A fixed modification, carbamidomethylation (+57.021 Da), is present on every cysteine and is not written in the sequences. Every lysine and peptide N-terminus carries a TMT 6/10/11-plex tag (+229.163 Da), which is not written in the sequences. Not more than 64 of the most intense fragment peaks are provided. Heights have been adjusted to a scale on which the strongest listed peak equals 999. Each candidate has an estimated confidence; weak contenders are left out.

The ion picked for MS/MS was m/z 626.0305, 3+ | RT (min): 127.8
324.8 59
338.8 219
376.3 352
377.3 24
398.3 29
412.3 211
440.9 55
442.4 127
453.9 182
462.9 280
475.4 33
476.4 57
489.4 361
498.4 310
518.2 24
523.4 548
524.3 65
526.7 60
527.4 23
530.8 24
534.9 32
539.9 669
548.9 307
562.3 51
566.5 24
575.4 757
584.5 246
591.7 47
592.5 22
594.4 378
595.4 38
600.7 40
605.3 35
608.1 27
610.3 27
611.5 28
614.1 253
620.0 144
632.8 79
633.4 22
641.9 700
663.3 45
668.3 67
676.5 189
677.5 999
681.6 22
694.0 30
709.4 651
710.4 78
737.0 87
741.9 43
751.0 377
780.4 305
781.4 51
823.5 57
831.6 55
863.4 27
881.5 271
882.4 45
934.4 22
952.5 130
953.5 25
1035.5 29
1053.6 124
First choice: VIPHFTATADAFK
Posterior probability: 99%
PTMs: only the fixed ones | Explained intensity: 87% | Backbone bonds with an ion: 10 of 12 | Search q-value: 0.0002 | Precursor neutral mass: 1875.070 Da | Order not shown by the fragments: V1-I2, P3-H4
Peak annotations:
338.8,b(4)^2
376.3,y(1)
377.3,y(1) isotope
412.3,b(5)^2
442.4,b(2)
453.9,b(6)-H2O^2
462.9,b(6)^2
489.4,b(7)-H2O^2
498.4,b(7)^2
523.4,y(2)
524.3,y(2) isotope
527.4,y(8)^2
539.9,b(8)-H2O^2
548.9,b(8)^2
575.4,b(9)-H2O^2
584.5,b(9)^2
594.4,y(3)
595.4,y(3) isotope
620.0,precursor-H2O^3
641.9,b(10)^2
676.5,b(4)
677.5,b(11)^2
709.4,y(4)
710.4,y(4) isotope
751.0,b(12)^2
780.4,y(5)
781.4,y(5) isotope
823.5,b(5)
881.5,y(6)
882.4,y(6) isotope
952.5,y(7)
953.5,y(7) isotope
1035.5,y(8)-H2O
1053.6,y(8)

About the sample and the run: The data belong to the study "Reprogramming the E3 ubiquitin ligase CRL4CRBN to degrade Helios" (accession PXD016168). Material from Homo sapiens was analysed. Sample details: run type: fraction series; strain: Jurkat; material: cells; health: T-cell acute lymphoblastic leukemia cell line; time: 4 hours; tmt channels: vehicle (DMSO) x3, ALV1 1 µM, ALV2 1 µM; fraction: 1. Proteolytic enzyme: trypsin. The instrument was Orbitrap Fusion Lumos, and the fragmentation method was CID. Expect fragment mass errors of up to 0.5 m/z.